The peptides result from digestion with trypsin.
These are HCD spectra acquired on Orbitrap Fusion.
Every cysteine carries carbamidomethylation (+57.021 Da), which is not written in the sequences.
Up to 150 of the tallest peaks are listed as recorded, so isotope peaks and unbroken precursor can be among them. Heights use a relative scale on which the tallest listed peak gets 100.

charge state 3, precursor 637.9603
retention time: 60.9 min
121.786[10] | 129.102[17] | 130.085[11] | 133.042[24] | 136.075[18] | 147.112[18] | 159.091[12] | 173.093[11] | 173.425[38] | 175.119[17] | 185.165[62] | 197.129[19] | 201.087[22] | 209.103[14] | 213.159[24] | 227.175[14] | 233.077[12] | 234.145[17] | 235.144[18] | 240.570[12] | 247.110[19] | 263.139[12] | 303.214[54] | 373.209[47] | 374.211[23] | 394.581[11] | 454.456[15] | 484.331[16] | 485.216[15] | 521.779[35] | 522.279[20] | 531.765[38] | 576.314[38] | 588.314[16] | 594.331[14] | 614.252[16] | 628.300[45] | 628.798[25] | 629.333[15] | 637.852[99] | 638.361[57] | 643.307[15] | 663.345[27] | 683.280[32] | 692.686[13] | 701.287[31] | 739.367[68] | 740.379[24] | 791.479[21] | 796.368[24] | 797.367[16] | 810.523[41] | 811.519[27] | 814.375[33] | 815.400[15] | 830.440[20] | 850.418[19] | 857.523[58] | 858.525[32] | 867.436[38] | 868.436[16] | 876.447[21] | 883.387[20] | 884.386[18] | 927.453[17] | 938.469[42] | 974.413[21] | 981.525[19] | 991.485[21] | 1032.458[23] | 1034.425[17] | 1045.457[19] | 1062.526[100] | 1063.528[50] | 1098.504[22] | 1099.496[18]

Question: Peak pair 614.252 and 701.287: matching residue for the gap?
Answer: The residue mass of serine (S) is 87.032, which matches the gap of 87.035.

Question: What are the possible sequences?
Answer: HAEFESLCAQYSADKR
Reliability: near certain

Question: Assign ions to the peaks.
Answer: imm(C(cam)) at 133.042 | imm(Y) at 136.075 | y1 at 175.119 | b2 at 209.103 | y2 at 303.214 | b4 at 485.216 | y5 at 576.314 | b5 at 614.252 | b6-18 at 683.280 | b6 at 701.287 | y6 at 739.367 | b7-18 at 796.368 | b7-18 13C at 797.367 | b7 at 814.375 | y7-17 at 850.418 | y7 at 867.436 | y7 13C at 868.436 | y8 at 938.469 | b8 at 974.413 | b9 at 1045.457 | y9 at 1098.504